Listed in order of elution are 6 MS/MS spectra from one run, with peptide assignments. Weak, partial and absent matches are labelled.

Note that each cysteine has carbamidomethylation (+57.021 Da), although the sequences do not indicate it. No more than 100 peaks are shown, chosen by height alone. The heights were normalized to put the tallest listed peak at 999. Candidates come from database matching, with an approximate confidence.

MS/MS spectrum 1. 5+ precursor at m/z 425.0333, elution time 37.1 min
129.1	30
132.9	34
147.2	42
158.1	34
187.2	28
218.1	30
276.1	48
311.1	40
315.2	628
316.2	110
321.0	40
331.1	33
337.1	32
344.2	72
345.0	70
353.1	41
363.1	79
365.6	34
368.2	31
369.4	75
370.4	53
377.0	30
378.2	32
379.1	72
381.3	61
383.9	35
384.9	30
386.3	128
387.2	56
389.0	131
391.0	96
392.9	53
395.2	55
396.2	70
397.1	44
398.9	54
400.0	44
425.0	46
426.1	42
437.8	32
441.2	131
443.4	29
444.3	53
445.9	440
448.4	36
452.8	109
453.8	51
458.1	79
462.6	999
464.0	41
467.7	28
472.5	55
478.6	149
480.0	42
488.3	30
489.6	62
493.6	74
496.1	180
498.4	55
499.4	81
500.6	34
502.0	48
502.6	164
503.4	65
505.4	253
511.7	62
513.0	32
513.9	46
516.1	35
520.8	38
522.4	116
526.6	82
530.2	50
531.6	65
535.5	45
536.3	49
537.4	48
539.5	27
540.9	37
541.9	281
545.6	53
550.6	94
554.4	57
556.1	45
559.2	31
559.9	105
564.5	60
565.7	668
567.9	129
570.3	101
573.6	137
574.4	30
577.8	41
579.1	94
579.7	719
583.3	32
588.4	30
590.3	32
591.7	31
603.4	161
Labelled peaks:
* 147.2 = y_1
* 315.2 = y_3
* 386.3 = y_4
* 499.4 = y_5
* 590.3 = b_5
* 579.7 = b_14+++
* 541.9 = y_10++ or b_13+++
* 500.6 = y_5 isotope
Top hit: DCSVQRRHQKVVEIAPAK
Match confidence: 0.99
Formula: C89H153N31O27S
Mass error: +1.3 ppm
Cleavages seen: 5 of 17
Species: Schizosaccharomyces pombe

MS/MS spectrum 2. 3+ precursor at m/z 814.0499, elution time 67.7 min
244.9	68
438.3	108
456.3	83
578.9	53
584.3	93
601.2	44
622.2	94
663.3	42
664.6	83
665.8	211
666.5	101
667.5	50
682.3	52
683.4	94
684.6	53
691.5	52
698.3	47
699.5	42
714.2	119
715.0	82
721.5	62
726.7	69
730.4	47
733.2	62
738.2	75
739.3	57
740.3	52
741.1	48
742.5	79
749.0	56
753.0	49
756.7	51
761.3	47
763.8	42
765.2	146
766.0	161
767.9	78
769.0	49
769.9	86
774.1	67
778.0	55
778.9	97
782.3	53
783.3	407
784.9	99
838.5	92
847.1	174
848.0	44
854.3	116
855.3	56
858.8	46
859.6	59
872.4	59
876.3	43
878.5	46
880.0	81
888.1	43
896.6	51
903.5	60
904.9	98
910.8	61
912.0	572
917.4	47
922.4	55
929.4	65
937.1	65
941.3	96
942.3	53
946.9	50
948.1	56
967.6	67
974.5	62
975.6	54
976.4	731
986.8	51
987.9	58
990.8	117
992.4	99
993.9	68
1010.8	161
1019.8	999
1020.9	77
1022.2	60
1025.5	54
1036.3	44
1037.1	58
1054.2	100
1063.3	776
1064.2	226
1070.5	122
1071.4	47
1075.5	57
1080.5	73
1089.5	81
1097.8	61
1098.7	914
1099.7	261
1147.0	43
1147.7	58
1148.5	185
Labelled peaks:
* 456.3 = y_4
* 584.3 = y_5
* 683.4 = y_6
* 941.3 = y_8
* 622.2 = y_11++
* 665.8 = y_12++
* 783.3 = y_14++
* 847.1 = y_15++
* 976.4 = y_17++
* 1019.8 = y_18++
* 1063.3 = y_19++
* 1098.7 = y_20++
* 876.3 = b_8
* 1054.2 = y_19-H2O++
* 942.3 = y_8 isotope
Top hit: DEASSEEQSFSSSKEEVKPIVQ
Match confidence: 0.99
Formula: C102H162N26O43
Mass error: -0.4 ppm
Cleavages seen: 12 of 21
Species: Schizosaccharomyces pombe

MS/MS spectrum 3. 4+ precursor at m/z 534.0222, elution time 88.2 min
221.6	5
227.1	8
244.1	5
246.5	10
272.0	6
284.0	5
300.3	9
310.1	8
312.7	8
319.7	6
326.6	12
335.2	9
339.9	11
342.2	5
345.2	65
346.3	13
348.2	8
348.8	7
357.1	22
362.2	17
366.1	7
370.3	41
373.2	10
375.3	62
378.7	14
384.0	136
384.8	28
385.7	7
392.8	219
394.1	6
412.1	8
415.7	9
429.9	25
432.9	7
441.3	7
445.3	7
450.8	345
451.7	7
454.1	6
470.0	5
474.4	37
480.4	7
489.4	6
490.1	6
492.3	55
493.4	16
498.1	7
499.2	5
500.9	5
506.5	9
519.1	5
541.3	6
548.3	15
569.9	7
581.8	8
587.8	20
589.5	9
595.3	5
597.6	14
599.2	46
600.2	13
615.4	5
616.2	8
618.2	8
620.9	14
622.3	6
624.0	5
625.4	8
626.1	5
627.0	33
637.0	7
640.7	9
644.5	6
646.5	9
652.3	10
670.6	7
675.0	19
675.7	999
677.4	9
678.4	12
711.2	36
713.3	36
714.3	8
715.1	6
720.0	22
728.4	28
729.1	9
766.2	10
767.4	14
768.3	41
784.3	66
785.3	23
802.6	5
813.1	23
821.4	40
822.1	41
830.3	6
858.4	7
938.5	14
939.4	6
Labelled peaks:
* 492.3 = y_4
* 627.0 = y_9++
* 675.7 = y_10++
* 450.8 = y_10+++
* 599.2 = b_5
* 713.3 = b_6
* 357.1 = b_6++
* 784.3 = b_7
* 392.8 = b_7++
* 728.4 = b_12++
* 821.4 = b_13++
* 384.0 = b_7-H2O++ or b_7-NH3++
* 493.4 = y_4 isotope
* 600.2 = b_5 isotope
* 714.3 = b_6 isotope
* 785.3 = b_7 isotope
Top hit: DRTPENAPWKPYWFGIR
Match confidence: 0.99
Formula: C101H141N27O25
Mass error: +0.2 ppm
Cleavages seen: 6 of 16
Species: Schizosaccharomyces pombe

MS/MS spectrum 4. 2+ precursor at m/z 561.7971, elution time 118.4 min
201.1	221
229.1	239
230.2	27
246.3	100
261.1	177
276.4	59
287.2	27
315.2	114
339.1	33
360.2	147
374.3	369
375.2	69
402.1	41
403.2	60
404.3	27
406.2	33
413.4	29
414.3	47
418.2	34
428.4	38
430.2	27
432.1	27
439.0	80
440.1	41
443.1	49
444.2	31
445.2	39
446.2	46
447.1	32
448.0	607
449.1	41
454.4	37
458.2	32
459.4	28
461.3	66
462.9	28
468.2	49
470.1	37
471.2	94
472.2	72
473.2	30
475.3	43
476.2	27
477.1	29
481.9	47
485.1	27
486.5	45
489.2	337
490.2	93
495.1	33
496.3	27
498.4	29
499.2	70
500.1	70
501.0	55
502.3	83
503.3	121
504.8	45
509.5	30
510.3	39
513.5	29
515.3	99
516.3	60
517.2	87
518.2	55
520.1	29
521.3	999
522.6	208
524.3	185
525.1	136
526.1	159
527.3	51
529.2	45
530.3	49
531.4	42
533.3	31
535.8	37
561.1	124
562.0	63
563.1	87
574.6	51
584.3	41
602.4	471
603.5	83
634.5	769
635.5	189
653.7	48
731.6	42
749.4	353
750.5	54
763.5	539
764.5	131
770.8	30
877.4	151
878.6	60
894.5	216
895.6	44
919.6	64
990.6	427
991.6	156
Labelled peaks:
* 246.3 = y_3
* 374.3 = y_4
* 521.3 = y_5
* 261.1 = y_5++
* 634.5 = y_6
* 763.5 = y_7
* 894.5 = y_8
* 448.0 = y_8++
* 229.1 = b_2
* 360.2 = b_3
* 489.2 = b_4
* 602.4 = b_5
* 749.4 = b_6
* 877.4 = b_7
* 990.6 = b_8
* 524.3 = b_9++
* 471.2 = b_4-H2O
* 584.3 = b_5-H2O
* 201.1 = a_2
* 461.3 = a_4
* 375.2 = y_4 isotope
* 490.2 = b_4 isotope
* 603.5 = b_5 isotope
* 635.5 = y_6 isotope
* 750.5 = b_6 isotope
* 764.5 = y_7 isotope
* 878.6 = b_7 isotope
* 895.6 = y_8 isotope
* 991.6 = b_8 isotope
Top hit: DLMELFKIGG
Match confidence: 0.99
Formula: C51H83N11O15S
Mass error: +0.5 ppm
Cleavages seen: 8 of 9
Species: Schizosaccharomyces pombe

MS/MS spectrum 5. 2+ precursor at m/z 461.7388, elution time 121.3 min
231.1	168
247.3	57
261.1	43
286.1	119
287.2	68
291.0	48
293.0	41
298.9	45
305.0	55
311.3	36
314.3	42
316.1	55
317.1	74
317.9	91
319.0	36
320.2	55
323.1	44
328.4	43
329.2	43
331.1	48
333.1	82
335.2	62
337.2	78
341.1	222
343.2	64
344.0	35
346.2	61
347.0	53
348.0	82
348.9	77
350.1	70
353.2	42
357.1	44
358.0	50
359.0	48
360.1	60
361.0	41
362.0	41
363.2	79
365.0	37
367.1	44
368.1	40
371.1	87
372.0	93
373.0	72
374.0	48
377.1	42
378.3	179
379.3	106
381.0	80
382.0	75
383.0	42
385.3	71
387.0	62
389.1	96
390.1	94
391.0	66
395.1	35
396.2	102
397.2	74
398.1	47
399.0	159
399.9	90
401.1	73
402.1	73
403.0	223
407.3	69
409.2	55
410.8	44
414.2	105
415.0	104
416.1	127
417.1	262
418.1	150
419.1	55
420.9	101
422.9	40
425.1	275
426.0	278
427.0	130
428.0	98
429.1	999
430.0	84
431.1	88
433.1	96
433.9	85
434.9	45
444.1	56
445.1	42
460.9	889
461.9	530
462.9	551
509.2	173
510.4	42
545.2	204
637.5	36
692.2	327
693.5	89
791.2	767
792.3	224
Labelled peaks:
* 231.1 = y_2
* 378.3 = y_3
* 509.2 = y_4
* 286.1 = b_3
* 414.2 = b_4
* 545.2 = b_5
* 692.2 = b_6
* 791.2 = b_7
* 396.2 = b_4-H2O
* 792.3 = b_7 isotope
Top hit: DAVQMFVL
Match confidence: 0.99
Formula: C42H67N9O12S
Mass error: +0.1 ppm
Cleavages seen: 5 of 7
Species: Schizosaccharomyces pombe

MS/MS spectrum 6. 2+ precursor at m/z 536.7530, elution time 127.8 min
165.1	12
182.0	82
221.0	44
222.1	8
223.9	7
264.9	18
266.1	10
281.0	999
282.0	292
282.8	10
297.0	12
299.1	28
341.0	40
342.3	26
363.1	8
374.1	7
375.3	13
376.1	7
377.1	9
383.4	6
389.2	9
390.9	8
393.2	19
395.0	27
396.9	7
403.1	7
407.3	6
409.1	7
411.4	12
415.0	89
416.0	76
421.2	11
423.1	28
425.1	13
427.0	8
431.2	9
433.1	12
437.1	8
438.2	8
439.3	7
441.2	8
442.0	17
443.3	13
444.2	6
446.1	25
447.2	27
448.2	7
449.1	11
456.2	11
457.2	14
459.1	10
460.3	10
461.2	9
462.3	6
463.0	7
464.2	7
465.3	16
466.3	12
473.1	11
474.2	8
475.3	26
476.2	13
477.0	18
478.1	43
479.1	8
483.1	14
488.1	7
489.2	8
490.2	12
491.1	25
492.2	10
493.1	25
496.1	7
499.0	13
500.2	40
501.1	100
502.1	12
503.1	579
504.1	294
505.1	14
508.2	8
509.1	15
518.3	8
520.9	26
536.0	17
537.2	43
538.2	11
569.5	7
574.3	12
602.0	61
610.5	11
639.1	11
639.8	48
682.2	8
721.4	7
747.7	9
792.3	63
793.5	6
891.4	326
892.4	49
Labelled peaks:
* 182.0 = y_1
* 281.0 = y_2
* 792.3 = b_7
* 891.4 = b_8
* 793.5 = b_7 isotope
* 892.4 = b_8 isotope
Top hit: DPVDFFAVY
Match confidence: 0.80

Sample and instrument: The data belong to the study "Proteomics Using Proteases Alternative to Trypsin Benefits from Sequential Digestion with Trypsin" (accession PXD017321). Sample origin: Schizosaccharomyces pombe OY26. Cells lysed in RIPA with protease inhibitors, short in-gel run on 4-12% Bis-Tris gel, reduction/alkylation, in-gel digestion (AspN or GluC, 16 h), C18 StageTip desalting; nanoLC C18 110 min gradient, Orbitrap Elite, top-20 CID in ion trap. Recorded for this sample: strain: oy26; material: whole cell lysate; extract: in-gel digest with AspN. Proteolysis: Asp-N. Run on LTQ Orbitrap Elite, fragmented with CID. Low-resolution MS/MS; allow 0.5 m/z on fragment masses.